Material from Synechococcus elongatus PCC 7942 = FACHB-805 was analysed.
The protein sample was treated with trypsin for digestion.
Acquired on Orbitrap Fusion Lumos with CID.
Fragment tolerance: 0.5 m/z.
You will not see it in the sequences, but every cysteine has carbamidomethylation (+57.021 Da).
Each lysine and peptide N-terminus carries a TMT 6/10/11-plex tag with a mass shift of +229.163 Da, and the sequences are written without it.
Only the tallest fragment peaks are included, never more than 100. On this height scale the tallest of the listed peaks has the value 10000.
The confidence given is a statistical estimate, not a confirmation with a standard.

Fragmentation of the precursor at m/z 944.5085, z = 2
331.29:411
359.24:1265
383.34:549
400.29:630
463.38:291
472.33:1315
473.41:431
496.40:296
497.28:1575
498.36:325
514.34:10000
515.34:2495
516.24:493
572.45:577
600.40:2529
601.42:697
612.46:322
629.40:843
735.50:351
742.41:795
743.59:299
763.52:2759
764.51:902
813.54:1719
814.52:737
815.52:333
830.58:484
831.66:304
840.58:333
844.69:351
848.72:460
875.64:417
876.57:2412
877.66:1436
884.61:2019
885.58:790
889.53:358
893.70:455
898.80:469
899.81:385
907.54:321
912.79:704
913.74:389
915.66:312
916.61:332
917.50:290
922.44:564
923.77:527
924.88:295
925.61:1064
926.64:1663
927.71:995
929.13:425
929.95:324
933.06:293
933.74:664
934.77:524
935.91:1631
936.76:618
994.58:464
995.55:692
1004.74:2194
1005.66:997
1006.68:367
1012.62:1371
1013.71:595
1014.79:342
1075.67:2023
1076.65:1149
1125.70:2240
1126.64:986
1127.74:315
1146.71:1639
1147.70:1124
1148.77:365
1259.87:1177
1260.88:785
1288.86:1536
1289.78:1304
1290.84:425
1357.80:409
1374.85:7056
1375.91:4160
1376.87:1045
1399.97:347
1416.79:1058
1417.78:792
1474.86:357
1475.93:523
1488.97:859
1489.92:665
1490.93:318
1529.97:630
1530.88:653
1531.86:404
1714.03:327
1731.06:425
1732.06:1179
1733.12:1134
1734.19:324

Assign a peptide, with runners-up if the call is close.
ELQYLQAAIDNPQR
How sure: almost certain, 99%

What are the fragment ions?
m/z 400.29: y3
m/z 514.34: y4
m/z 629.40: y5
m/z 742.41: y6
m/z 813.54: y7
m/z 884.61: y8
m/z 1012.62: y9
m/z 1125.70: y10
m/z 1288.86: y11
m/z 1416.79: y12
m/z 1529.97: y13
m/z 359.24: b1
m/z 472.33: b2
m/z 600.40: b3
m/z 763.52: b4
m/z 876.57: b5
m/z 1004.74: b6
m/z 1075.67: b7
m/z 1146.71: b8
m/z 1259.87: b9
m/z 1374.85: b10
m/z 1488.97: b11
m/z 1714.03: b13
m/z 383.34: y3-NH3
m/z 496.40: y4-H2O
m/z 497.28: y4-NH3
m/z 612.46: y5-NH3
m/z 994.58: y9-H2O
m/z 995.55: y9-NH3
m/z 1357.80: b10-NH3
m/z 331.29: a1
m/z 572.45: a3
m/z 735.50: a4
m/z 935.91: parent-H2O++
m/z 473.41: b2 isotope
m/z 498.36: y4-NH3 isotope
m/z 515.34: y4 isotope
m/z 601.42: b3 isotope
m/z 743.59: y6 isotope
m/z 764.51: b4 isotope
m/z 814.52: y7 isotope
m/z 877.66: b5 isotope
m/z 885.58: y8 isotope
m/z 1005.66: b6 isotope
m/z 1013.71: y9 isotope
m/z 1076.65: b7 isotope
m/z 1126.64: y10 isotope
m/z 1147.70: b8 isotope
m/z 1260.88: b9 isotope
m/z 1289.78: y11 isotope
m/z 1375.91: b10 isotope
m/z 1417.78: y12 isotope
m/z 1489.92: b11 isotope
m/z 1530.88: y13 isotope

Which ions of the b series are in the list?
b1, b2, b3, b4, b5, b6, b7, b8, b9, b10, b11 and b13.